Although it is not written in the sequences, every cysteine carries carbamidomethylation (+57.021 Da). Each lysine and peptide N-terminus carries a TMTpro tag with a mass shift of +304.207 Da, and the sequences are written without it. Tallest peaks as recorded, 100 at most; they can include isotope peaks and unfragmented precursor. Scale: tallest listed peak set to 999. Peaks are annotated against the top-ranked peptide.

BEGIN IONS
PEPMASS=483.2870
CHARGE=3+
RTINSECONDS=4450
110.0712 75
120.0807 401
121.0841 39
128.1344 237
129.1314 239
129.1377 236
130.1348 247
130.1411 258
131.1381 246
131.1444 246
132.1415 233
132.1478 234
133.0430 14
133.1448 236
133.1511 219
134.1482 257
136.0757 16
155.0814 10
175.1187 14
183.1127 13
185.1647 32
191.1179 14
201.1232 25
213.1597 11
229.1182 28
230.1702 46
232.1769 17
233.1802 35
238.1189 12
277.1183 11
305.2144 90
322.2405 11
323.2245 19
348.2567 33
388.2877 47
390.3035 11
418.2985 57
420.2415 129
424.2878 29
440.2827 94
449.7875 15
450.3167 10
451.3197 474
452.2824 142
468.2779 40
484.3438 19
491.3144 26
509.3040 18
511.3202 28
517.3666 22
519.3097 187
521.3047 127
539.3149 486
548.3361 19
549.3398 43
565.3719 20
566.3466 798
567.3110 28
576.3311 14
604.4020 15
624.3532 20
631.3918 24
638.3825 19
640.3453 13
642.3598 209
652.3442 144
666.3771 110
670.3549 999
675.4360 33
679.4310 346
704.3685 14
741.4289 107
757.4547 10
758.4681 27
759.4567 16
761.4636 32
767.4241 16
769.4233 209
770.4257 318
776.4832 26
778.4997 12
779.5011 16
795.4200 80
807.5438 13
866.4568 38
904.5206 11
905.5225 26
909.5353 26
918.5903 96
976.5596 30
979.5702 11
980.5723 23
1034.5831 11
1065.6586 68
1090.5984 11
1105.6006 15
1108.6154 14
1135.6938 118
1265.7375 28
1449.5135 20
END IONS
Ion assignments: 120.0807: F immonium, 121.0841: F immonium isotope, 128.1344: tag reporter, 129.1314: tag reporter, 129.1377: tag reporter, 130.1348: tag reporter, 130.1411: tag reporter, 131.1381: tag reporter, 131.1444: tag reporter, 132.1415: tag reporter, 132.1478: tag reporter, 133.1448: tag reporter, 133.1511: tag reporter, 134.1482: tag reporter, 185.1647: internal-VI-CO, 201.1232: internal-ID-CO, 213.1597: internal-VI, 229.1182: internal-ID, 305.2144: whole tag, 424.2878: a1, 451.3197: y1, 452.2824: b1, 511.3202: a2, 521.3047: b2-H2O, 539.3149: b2, 548.3361: y2-H2O, 566.3466: y2, 642.3598: a3, 652.3442: b3-H2O, 670.3549: b3, 679.4310: y3, 741.4289: a4, 769.4233: b4, 778.4997: y4, 909.5353: y5
First choice: FSMVIDK
P(correct): 0.99
Alternatives: none found
Modified residues: only the fixed ones; Elemental formula: C54[13C]14H112N10[15N]4O17S; Share of listed intensity explained: 76%; Bond coverage: 6 of 6; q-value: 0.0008; Protein: Peroxiredoxin-5, mitochondrial (Prdx5, Q9R063); Taxon: Rattus norvegicus; Order not fixed by the main ion series: none

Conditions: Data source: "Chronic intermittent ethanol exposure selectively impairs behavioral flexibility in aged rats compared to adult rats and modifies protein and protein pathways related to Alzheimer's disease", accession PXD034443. The sample under study is from Rattus norvegicus. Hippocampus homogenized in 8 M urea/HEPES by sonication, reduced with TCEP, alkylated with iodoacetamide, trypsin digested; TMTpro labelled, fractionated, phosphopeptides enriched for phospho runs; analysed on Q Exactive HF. The protease here was trypsin. Recorded on Q Exactive HF.